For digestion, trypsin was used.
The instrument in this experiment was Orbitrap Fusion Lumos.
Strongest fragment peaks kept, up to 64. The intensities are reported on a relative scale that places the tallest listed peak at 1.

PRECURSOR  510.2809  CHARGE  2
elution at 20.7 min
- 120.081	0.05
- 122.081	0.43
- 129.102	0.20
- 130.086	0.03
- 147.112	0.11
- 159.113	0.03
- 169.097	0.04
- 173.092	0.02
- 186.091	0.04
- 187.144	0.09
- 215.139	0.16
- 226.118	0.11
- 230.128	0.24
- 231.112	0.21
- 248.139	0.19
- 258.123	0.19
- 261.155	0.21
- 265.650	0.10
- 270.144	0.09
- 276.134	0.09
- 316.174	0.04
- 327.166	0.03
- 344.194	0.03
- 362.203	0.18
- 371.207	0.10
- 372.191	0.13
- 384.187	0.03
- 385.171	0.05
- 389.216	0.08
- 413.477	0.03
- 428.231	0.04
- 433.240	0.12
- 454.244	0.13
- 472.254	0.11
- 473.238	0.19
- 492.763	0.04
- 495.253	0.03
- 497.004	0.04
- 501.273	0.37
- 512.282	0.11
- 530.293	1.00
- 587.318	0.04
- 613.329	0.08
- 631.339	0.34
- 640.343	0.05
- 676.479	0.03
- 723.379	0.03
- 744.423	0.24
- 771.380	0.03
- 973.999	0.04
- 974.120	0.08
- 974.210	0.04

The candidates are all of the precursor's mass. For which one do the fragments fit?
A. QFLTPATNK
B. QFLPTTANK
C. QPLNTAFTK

QFLTPATNK, option A. b and y ions with a match: 12 for A, 9 for B and 2 for C.

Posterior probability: 99%
Matched peaks: 120.081 F immonium, 129.102 y1-H2O+, 130.086 y1-NH3+, 147.112 y1+, 169.097 int PA, 173.092 int AT, 187.144 int LT-CO, 215.139 int LT, 248.139 a2+, 258.123 b2-H2O+, 261.155 y2+, 265.650 y5++, 270.144 int TPA, 276.134 b2+, 316.174 y6++, 344.194 y3-H2O+, 362.203 y3+, 371.207 b3-H2O+, 372.191 b3-NH3+, 384.187 int PATN, 389.216 b3+, 433.240 y4+, 472.254 b4-H2O+, 473.238 b4-NH3+, 501.273 p-H2O++, 512.282 y5-H2O+, 530.293 y5+, 587.318 b5+, 613.329 y6-H2O+, 631.339 y6+, 640.343 b6-H2O+, 744.423 y7+